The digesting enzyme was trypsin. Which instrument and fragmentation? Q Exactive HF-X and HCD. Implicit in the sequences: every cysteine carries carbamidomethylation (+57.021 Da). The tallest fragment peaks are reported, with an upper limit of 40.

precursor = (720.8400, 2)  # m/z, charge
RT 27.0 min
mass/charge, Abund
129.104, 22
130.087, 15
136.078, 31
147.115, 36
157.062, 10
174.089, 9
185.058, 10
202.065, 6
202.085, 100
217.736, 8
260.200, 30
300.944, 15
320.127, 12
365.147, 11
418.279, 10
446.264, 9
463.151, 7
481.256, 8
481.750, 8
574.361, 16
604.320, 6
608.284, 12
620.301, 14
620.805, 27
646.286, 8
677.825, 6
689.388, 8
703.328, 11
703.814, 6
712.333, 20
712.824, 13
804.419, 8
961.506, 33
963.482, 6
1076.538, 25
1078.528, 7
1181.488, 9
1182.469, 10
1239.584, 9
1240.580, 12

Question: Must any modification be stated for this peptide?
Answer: Negative.

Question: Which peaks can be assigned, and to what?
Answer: 147.12 = y1 | 260.20 = y2 | 446.26 = y4 | 574.36 = y5 | 689.39 = y6 | 961.51 = y9 | 481.26 = y9++ | 1076.54 = y10 | 1239.58 = y11 | 620.30 = y11++ | 202.09 = b2 | 365.15 = b3 | 1181.49 = b11 | 129.10 = y1-H2O | 130.09 = y1-NH3 | 185.06 = b2-NH3 | 463.15 = b4-NH3 | 174.09 = a2 | 712.33 = precursor-NH3++ | 136.08 = imm(Y) | 1240.58 = y11 13C

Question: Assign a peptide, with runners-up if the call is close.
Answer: SNYDGTNDKGEIK
Estimated probability: 0.90

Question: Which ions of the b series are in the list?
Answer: b2, b3 and b11.

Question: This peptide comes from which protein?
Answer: Extracellular electron transfer flavoprotein PplA (pplA, A0AAW9K6Z1, Carnobacterium maltaromaticum), residues 219 to 231.

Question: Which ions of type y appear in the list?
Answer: y1, y2, y4, y5, y6, y9, y10 and y11.